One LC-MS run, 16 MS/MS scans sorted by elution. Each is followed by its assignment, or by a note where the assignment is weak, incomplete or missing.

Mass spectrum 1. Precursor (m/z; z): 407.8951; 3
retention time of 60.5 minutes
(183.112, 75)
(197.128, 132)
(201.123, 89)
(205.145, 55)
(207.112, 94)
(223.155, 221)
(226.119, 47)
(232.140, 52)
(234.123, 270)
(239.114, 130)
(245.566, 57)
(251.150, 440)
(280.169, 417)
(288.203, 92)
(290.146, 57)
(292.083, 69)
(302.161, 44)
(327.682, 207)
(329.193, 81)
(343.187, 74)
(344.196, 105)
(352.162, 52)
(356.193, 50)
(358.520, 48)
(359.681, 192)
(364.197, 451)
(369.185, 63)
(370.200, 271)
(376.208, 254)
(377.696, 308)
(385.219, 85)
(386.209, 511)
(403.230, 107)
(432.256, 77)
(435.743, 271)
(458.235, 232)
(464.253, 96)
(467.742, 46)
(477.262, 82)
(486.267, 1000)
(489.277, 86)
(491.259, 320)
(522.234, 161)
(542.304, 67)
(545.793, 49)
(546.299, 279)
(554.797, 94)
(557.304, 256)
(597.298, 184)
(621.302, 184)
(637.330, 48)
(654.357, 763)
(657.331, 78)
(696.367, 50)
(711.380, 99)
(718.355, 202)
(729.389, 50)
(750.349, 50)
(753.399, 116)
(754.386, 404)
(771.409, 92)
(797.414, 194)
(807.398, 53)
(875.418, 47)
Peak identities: 290.15 = y(2) | 403.23 = y(3) | 280.17 = y(4)(2+) | 771.41 = y(6) | 386.21 = y(6)(2+) | 435.74 = y(7)(2+) | 486.27 = y(8)(2+) | 554.80 = y(9)(2+) | 370.20 = y(9)(3+) | 251.15 = b(2) | 385.22 = y(3)-18 | 542.30 = y(4)-17 | 657.33 = y(5)-17 | 753.40 = y(6)-18 | 754.39 = y(6)-17 | 377.70 = y(6)-17(2+) | 477.26 = y(8)-18(2+) | 545.79 = y(9)-18(2+) | 223.16 = a(2) | 183.11 = int TV-18 | 197.13 = int VP | 201.12 = int TV | 239.11 = int HT | 369.19 = int PDR | 597.30 = int PDRLD
Ranked matches:
* LHTVPDRLDR (confidence 99%)
Mods: none; Precursor mass error: +0.7 ppm; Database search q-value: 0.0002; Observed mass: 1220.663 Da

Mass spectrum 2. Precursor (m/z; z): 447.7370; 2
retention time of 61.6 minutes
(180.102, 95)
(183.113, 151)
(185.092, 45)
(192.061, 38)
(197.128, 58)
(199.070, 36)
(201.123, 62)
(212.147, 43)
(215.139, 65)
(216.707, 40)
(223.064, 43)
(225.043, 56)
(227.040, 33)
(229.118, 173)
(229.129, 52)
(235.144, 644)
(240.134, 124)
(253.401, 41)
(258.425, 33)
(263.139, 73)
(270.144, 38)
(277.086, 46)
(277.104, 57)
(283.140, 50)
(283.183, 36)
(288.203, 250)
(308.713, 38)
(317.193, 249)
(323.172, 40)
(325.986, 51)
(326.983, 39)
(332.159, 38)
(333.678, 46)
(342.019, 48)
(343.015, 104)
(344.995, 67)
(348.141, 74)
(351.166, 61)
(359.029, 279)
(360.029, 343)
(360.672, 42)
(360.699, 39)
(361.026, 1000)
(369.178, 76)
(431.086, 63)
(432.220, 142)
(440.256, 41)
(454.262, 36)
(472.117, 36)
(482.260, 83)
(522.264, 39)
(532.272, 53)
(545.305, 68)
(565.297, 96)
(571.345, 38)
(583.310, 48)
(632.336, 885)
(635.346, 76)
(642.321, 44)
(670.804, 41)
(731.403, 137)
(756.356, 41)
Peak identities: 317.19 = y(3) | 432.22 = y(4) | 545.31 = y(5) | 632.34 = y(6) | 731.40 = y(7) | 263.14 = b(2) | 229.13 = y(2)-17 | 332.16 = b(3)-18 | 235.14 = a(2)
Ranked matches:
* YVSLDAAR (confidence 99%)
Mods: none; Precursor mass error: -1.4 ppm; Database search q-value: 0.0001; Observed mass: 893.459 Da

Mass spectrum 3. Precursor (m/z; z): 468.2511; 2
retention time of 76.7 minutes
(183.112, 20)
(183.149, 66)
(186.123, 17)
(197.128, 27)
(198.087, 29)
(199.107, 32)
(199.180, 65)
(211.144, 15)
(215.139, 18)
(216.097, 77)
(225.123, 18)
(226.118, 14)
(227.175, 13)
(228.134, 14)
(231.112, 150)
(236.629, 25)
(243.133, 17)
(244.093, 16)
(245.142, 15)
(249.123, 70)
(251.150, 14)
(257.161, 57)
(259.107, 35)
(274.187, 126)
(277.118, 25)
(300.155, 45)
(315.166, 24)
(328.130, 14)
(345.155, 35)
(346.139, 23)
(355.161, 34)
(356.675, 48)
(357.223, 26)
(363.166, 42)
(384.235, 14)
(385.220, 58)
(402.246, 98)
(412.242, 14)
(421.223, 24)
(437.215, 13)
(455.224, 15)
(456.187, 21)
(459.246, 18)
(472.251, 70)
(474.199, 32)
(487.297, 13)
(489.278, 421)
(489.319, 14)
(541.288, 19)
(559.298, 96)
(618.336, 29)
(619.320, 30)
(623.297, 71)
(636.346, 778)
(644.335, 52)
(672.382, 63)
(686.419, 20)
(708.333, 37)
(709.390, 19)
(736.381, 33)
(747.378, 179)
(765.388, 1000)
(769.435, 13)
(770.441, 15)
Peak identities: 274.19 = y(2) | 402.25 = y(3) | 489.28 = y(4) | 245.14 = y(4)(2+) | 636.35 = y(5) | 765.39 = y(6) | 300.16 = b(3) | 257.16 = y(2)-17 | 384.24 = y(3)-18 | 385.22 = y(3)-17 | 472.25 = y(4)-17 | 236.63 = y(4)-17(2+) | 618.34 = y(5)-18 | 619.32 = y(5)-17 | 747.38 = y(6)-18 | 459.25 = precursor-18(2+) | 198.09 = int SQ-18 | 215.14 = int IE-28 | 216.10 = int SQ | 225.12 = int IE-18 | 228.13 = int QV | 243.13 = int IE | 249.12 = int EF-28 | 259.11 = int EF-18 | 277.12 = int EF | 315.17 = int SQV | 345.16 = int FSQ-18 | 363.17 = int FSQ
Ranked matches:
* GIEFSQVR (confidence 99%)
Mods: none; Precursor mass error: +0.4 ppm; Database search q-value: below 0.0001; Observed mass: 934.488 Da

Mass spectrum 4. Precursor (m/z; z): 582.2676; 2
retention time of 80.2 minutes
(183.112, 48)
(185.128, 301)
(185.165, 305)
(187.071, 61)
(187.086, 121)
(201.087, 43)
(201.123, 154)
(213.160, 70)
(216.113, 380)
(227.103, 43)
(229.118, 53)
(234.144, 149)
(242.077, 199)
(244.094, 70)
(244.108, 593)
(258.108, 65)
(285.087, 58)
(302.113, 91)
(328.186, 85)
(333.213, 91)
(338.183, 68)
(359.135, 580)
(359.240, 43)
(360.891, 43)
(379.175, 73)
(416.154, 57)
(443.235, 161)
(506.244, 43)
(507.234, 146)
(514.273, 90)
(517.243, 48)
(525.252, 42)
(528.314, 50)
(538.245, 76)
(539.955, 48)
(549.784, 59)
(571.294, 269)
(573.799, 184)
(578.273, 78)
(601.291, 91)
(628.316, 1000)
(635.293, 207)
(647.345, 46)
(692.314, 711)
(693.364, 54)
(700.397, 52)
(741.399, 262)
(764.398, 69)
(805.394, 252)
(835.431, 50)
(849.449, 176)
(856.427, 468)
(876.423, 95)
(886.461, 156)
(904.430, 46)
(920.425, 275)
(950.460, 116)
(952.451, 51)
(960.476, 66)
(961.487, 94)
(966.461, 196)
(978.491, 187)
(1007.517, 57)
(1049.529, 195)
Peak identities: 379.18 = y(3) | 507.23 = y(5) | 578.27 = y(6) | 635.29 = y(7) | 692.31 = y(8) | 805.39 = y(9) | 920.43 = y(10) | 244.11 = b(2) | 359.14 = b(3) | 443.24 = y(5)-64 | 514.27 = y(6)-64 | 571.29 = y(7)-64 | 628.32 = y(8)-64 | 741.40 = y(9)-64 | 856.43 = y(10)-64 | 216.11 = a(2)
Ranked matches:
* GWDLGGAGAGM(+15.99)R (confidence 99%)
Mods: oxidation on M11; Precursor mass error: +1.5 ppm; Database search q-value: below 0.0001; Observed mass: 1162.521 Da

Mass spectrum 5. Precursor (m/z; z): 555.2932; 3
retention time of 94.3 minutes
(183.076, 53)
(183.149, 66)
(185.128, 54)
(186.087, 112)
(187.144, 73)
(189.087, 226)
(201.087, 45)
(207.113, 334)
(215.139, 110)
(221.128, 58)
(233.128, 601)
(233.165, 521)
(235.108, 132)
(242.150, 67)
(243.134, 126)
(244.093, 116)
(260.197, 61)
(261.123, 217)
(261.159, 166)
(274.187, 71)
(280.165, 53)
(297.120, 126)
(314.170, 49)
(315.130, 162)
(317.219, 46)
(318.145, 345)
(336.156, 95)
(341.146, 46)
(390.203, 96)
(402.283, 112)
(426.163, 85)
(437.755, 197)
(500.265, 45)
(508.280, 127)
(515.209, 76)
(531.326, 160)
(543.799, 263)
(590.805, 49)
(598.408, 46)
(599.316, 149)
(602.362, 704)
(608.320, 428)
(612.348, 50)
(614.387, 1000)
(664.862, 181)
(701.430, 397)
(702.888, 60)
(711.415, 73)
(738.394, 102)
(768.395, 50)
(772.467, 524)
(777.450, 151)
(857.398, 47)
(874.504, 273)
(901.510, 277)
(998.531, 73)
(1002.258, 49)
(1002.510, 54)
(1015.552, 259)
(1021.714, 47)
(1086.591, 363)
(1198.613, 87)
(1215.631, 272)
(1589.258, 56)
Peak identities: 274.19 = y(2) | 402.28 = y(3) | 531.33 = y(4) | 602.36 = y(5) | 701.43 = y(6) | 772.47 = y(7) | 901.51 = y(8) | 1015.55 = y(9) | 508.28 = y(9)(2+) | 1086.59 = y(10) | 543.80 = y(10)(2+) | 1215.63 = y(11) | 608.32 = y(11)(2+) | 664.86 = y(12)(2+) | 738.39 = y(13)(2+) | 189.09 = b(2) | 336.16 = b(3) | 998.53 = y(9)-17 | 1198.61 = y(11)-17 | 599.32 = y(11)-18(2+) | 318.15 = b(3)-18 | 183.08 = int EA-18 | 186.09 = int AN | 201.09 = int EA | 215.14 = int IE-28 | 233.17 = int FI-28 | 242.15 = int AVA | 243.13 = int IE | 244.09 = int NE | 261.16 = int FI | 297.12 = int EAN-18 | 314.17 = int IEA | 315.13 = int EAN | 390.20 = int FIE
Ranked matches:
* STFIEANEAVAEKVR (confidence 99%)
Mods: none; Precursor mass error: +0.0 ppm; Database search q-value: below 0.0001; Observed mass: 1662.858 Da
Likely also present: YAPYPTVGLK/2 at m/z 554.81, with 235.11 = b(2) | 260.20 = y(2) | 317.22 = y(3) | 614.39 = y(6) | 777.45 = y(7) | 874.50 = y(8)

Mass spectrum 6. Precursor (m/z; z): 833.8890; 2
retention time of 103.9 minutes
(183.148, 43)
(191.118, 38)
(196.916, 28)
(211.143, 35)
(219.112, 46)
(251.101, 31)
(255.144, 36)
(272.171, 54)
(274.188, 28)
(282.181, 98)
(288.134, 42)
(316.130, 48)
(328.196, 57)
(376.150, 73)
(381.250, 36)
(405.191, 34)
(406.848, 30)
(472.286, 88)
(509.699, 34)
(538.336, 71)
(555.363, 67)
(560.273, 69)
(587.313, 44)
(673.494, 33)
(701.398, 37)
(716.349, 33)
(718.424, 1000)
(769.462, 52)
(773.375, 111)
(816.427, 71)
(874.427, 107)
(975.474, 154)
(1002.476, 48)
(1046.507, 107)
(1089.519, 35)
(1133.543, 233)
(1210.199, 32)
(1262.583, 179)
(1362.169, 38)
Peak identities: 272.17 = y(2) | 472.29 = y(4) | 587.31 = y(5) | 716.35 = y(6) | 773.38 = y(7) | 874.43 = y(8) | 975.47 = y(9) | 1046.51 = y(10) | 1133.54 = y(11) | 1262.58 = y(12) | 219.11 = b(2) | 405.19 = b(3) | 255.14 = y(2)-17 | 191.12 = a(2)
Ranked matches:
* FAWESATTGEDVTPR (confidence 99%)
Mods: none; Precursor mass error: -0.0 ppm; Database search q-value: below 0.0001; Observed mass: 1665.763 Da

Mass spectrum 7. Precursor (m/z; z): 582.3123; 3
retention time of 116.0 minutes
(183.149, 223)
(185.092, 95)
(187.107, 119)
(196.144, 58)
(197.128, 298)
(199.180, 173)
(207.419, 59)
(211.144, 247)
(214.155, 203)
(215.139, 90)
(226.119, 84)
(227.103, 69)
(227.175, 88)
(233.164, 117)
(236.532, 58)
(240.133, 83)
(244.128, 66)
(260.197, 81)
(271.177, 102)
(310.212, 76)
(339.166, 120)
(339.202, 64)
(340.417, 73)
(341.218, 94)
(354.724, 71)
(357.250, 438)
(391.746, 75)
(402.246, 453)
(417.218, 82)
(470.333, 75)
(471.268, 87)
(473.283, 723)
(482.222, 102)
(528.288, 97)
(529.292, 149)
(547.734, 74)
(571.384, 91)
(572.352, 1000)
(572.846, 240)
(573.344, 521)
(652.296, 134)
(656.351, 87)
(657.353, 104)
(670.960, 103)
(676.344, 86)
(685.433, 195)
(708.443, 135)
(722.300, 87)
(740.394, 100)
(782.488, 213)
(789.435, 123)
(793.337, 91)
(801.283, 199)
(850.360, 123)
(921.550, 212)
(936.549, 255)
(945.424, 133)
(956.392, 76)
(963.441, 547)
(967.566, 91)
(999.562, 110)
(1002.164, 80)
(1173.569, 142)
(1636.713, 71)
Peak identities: 402.25 = y(4) | 473.28 = y(5) | 572.35 = y(6) | 685.43 = y(7) | 782.49 = y(8) | 391.75 = y(8)(2+) | 963.44 = b(9) | 482.22 = b(9)(2+) | 1173.57 = b(11) | 271.18 = y(2)-17 | 945.42 = b(9)-18 | 214.16 = a(3) | 310.21 = int PIV | 341.22 = int IVAG
Ranked matches:
* LGAEKDSFDPIVAGGIR (confidence 90%)
Mods: none; Precursor mass error: -0.3 ppm; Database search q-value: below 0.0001; Observed mass: 1743.915 Da

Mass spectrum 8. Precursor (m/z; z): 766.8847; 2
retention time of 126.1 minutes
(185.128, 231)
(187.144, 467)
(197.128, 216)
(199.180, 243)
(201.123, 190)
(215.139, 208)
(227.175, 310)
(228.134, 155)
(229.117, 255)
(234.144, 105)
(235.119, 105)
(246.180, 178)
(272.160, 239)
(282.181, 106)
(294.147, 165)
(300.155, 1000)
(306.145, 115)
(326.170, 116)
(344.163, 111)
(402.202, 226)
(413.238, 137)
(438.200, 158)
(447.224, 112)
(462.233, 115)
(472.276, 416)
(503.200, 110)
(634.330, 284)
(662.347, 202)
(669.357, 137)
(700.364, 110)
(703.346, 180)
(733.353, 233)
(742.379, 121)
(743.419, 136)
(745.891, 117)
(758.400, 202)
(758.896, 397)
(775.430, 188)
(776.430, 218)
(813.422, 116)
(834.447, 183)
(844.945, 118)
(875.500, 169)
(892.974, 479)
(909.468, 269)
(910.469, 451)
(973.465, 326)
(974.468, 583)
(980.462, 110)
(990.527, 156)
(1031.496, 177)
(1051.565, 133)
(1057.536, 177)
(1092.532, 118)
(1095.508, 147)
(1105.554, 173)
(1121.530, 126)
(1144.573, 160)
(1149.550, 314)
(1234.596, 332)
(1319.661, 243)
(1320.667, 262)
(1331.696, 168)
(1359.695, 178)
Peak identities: 246.18 = y(2) | 472.28 = y(4) | 973.47 = y(9) | 185.13 = b(2) | 300.16 = b(3) | 413.24 = b(4) | 909.47 = y(9)-64 | 272.16 = a(3)
Ranked matches:
* ALDLFPAM(+15.99)GEPEVK (confidence 90%)
Mods: oxidation on M8; Precursor mass error: -2.9 ppm; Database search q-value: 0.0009; Observed mass: 1531.755 Da

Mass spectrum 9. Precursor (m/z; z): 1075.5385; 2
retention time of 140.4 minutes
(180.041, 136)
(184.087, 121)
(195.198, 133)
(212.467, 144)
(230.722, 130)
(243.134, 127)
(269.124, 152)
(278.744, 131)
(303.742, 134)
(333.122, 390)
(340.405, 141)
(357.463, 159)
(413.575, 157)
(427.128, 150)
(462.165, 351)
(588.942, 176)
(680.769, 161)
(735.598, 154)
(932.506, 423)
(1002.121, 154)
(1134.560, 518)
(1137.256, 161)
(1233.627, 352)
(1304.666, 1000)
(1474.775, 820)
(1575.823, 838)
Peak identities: 932.51 = y(8) | 1134.56 = y(10) | 1233.63 = y(11) | 1304.67 = y(12) | 1474.78 = y(14) | 1575.82 = y(15) | 333.12 = b(3) | 462.17 = b(4) | 269.12 = b(3)-64 | 243.13 = int EI
Ranked matches:
* M(+15.99)GQEITGIAVSDAETLETIR (confidence 90%)
Mods: oxidation on M1; Precursor mass error: +2.4 ppm; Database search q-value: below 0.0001; Observed mass: 2149.062 Da

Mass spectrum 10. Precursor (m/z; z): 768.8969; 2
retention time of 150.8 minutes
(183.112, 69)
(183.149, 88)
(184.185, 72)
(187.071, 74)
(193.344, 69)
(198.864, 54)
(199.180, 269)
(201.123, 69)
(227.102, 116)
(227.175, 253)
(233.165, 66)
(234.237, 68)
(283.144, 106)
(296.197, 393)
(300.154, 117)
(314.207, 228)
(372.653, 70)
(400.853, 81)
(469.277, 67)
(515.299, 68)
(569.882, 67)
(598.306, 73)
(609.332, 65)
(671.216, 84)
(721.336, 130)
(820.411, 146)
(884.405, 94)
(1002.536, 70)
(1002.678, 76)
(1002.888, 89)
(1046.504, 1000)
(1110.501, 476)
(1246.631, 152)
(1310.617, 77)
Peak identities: 884.41 = y(7) | 1110.50 = y(9) | 1310.62 = y(11) | 227.18 = b(2) | 314.21 = b(3) | 721.34 = y(6)-64 | 820.41 = y(7)-64 | 1046.50 = y(9)-64 | 296.20 = b(3)-18 | 199.18 = a(2)
Ranked matches:
* LLSIPEVGGWYM(+15.99)R (confidence 90%)
Mods: oxidation on M12; Precursor mass error: -0.9 ppm; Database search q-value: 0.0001; Observed mass: 1535.779 Da

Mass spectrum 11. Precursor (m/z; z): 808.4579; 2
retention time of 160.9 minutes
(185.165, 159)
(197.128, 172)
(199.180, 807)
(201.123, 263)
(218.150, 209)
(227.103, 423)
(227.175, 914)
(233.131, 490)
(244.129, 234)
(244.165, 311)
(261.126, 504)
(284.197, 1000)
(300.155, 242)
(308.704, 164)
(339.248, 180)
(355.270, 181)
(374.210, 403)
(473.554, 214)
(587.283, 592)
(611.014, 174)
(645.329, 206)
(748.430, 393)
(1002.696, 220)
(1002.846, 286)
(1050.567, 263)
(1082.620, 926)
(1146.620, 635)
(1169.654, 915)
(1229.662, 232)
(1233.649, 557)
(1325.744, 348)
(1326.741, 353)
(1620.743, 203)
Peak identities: 748.43 = y(6) | 1146.62 = y(10) | 1233.65 = y(11) | 227.18 = b(2) | 284.20 = b(3) | 1082.62 = y(10)-64 | 1169.65 = y(11)-64 | 1325.74 = y(13)-64 | 199.18 = a(2) | 244.13 = int GVS | 374.21 = int ILM(+15.99) | 1326.74 = y(13)-64 iso1
Ranked matches:
* ILGVSPSDVSILM(+15.99)IR (confidence 90%)
Mods: oxidation on M13; Precursor mass error: -0.1 ppm; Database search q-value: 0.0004; Observed mass: 1614.901 Da

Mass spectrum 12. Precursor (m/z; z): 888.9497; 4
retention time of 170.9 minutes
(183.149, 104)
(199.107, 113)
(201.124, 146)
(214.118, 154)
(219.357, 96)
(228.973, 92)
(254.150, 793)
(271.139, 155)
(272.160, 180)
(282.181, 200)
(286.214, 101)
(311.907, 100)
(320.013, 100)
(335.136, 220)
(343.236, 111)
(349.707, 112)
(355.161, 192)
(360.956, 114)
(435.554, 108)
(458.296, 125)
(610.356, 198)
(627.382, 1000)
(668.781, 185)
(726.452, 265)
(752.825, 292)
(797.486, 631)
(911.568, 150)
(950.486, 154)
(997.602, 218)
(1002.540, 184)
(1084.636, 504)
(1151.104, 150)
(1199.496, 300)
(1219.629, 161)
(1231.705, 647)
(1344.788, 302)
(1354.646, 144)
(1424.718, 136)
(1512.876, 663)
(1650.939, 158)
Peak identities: 627.38 = y(5) | 726.45 = y(6) | 797.49 = y(7) | 997.60 = y(9) | 1084.64 = y(10) | 1231.71 = y(11) | 1344.79 = y(12) | 1512.88 = y(14) | 1424.72 = y(26)(2+) | 272.16 = b(3) | 610.36 = y(5)-17 | 254.15 = b(3)-18 | 201.12 = int SI | 214.12 = int VN | 271.14 = int VNG | 282.18 = int PAI | 335.14 = int NGY | 355.16 = int PEQ
Ranked matches:
* ASIVNGYPEQGHSDVSFDHPAIFSSLAVPIIER (confidence 90%)
Mods: none; Precursor mass error: +0.3 ppm; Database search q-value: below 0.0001; Observed mass: 3551.770 Da

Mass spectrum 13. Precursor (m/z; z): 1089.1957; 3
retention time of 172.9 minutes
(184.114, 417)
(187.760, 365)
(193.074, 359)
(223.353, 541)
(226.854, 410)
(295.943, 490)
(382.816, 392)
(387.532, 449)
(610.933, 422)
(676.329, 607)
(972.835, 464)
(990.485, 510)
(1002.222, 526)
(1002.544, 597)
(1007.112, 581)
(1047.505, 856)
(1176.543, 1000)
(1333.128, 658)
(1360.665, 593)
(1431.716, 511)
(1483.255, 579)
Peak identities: 676.33 = y(6) | 990.49 = y(9) | 1047.51 = y(10) | 1176.54 = y(11) | 1360.67 = y(13) | 1431.72 = y(14)
Ranked matches:
* WSSQIDPELLYSSVAGTAAIEGNSLSADEVR (confidence 60%)
Observed mass: 3264.565 Da

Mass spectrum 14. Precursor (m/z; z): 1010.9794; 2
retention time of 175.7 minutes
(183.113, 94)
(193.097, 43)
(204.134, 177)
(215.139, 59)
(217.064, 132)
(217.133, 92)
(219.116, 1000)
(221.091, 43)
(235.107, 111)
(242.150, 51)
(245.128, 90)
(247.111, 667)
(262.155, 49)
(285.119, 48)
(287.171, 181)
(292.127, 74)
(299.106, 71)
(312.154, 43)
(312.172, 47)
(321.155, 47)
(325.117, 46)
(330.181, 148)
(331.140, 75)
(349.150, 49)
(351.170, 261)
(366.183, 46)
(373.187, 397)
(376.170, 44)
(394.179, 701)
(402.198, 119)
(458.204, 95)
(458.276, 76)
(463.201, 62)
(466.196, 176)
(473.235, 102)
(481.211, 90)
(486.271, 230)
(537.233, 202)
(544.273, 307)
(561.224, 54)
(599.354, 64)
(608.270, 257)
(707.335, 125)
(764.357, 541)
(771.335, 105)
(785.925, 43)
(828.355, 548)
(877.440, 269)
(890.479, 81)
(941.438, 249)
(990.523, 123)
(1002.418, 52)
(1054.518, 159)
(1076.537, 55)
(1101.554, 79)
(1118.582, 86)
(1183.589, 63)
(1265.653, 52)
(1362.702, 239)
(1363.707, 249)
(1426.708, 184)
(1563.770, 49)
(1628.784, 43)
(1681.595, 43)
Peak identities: 204.13 = y(2) | 351.17 = y(3) | 466.20 = y(4) | 537.23 = y(5) | 608.27 = y(6) | 771.34 = y(7) | 828.36 = y(8) | 941.44 = y(9) | 1054.52 = y(10) | 1426.71 = y(13) | 247.11 = b(2) | 394.18 = b(3) | 481.21 = b(4) | 287.17 = y(3)-64 | 402.20 = y(4)-64 | 473.24 = y(5)-64 | 544.27 = y(6)-64 | 707.34 = y(7)-64 | 764.36 = y(8)-64 | 877.44 = y(9)-64 | 990.52 = y(10)-64 | 1118.58 = y(11)-64 | 1265.65 = y(12)-64 | 1362.70 = y(13)-64 | 1563.77 = y(15)-64 | 183.11 = b(2)-64 | 330.18 = b(3)-64 | 376.17 = b(3)-18 | 463.20 = b(4)-18 | 219.12 = a(2) | 366.18 = a(3) | 193.10 = int GY-28 | 217.13 = int PF-28 | 221.09 = int GY | 235.11 = int FS | 242.15 = int QL | 245.13 = int PF | 292.13 = int GYA | 331.14 = int FSN-18 | 349.15 = int FSN | 373.19 = int PFQ | 486.27 = int PFQL | 599.35 = int PFQLI | 1363.71 = y(13)-64 iso1
Ranked matches:
* M(+15.99)VFSNPFQLIGYAADM(+15.99)GK (confidence 99%)
Mods: oxidation on M1 and oxidation on M16; Precursor mass error: +0.4 ppm; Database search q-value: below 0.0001; Observed mass: 2019.944 Da

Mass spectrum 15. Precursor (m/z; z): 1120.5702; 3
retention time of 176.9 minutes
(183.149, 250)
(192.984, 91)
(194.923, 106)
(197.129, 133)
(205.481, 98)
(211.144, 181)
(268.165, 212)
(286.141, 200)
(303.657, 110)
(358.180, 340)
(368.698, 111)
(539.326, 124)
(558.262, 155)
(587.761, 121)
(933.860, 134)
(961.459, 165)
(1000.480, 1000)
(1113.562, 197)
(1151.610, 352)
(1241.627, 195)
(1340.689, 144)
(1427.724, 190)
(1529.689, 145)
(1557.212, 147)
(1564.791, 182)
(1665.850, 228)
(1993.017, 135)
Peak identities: 1000.48 = y(12) | 1113.56 = y(13) | 1241.63 = y(14) | 1340.69 = y(15) | 1427.72 = y(16) | 1564.79 = y(17) | 1993.02 = y(21) | 1151.61 = y(24)(2+) | 268.17 = b(3) | 183.15 = int LP-28 | 197.13 = int PV | 211.14 = int LP | 358.18 = int PIM(+15.99) | 558.26 = int PIM(+15.99)AE
Ranked matches:
* GLPIM(+15.99)AESGWPVILDVTHSVQLPGAGAGVSGGDR (confidence 90%)
Mods: oxidation on M5; Precursor mass error: -2.7 ppm; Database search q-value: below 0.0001; Observed mass: 3358.689 Da

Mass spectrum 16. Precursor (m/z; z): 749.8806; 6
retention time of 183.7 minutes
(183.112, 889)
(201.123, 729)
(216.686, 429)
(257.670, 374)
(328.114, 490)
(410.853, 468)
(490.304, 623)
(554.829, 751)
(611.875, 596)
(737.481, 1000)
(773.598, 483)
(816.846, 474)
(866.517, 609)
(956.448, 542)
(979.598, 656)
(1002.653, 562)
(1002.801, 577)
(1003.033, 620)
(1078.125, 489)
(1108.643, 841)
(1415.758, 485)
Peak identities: 737.48 = y(6) | 866.52 = y(7) | 979.60 = y(8) | 490.30 = y(8)(2+) | 1108.64 = y(9) | 554.83 = y(9)(2+) | 201.12 = a(2) | 328.11 = int DPD
Ranked matches:
* EVDPDGIM(+15.99)NPGKLEDYEALNHIFTPSFNLLELEAHILKR (confidence 60%)
Observed mass: 4493.240 Da

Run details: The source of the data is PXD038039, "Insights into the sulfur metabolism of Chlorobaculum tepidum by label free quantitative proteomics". The sample is from Chlorobaculum tepidum TLS. Label-free proteomics of the green sulfur bacterium Chlorobaculum tepidum at different metabolic states: sulfur production (10 h), start (20 h) and end (40 h) of sulfur consumption after incubation. Whole cell lysates and purified extracellular sulfur globules were analysed. Enzymatic digestion was performed using trypsin. Fragmentation was carried out by HCD.